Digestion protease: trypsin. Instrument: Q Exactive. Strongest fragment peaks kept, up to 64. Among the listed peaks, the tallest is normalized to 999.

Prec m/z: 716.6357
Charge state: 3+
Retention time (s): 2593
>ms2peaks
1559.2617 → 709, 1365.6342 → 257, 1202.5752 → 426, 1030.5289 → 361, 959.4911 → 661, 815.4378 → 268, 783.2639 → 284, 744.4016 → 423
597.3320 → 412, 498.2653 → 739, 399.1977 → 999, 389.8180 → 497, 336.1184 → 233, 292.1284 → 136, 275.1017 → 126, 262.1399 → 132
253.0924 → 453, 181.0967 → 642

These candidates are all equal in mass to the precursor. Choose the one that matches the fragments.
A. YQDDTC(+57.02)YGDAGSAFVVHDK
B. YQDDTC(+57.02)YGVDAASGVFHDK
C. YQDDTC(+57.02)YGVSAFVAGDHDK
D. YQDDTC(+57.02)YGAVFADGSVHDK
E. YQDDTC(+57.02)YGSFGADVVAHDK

YQDDTC(+57.02)YGDAGSAFVVHDK, choice A. In terms of matched b and y ions, the counts are 12 for A, 6 for B, 6 for C, 7 for D and 6 for E.

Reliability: almost certain, 99%
Peak assignments:
253.09	int. HD
262.14	y2
275.10	b2-NH3
292.13	b2
336.12	int. YGD
399.20	y3
498.27	y4
597.33	y5
744.40	y6
783.26	b6
815.44	y7
959.49	y9
1030.53	y10
1202.58	y12
1365.63	y13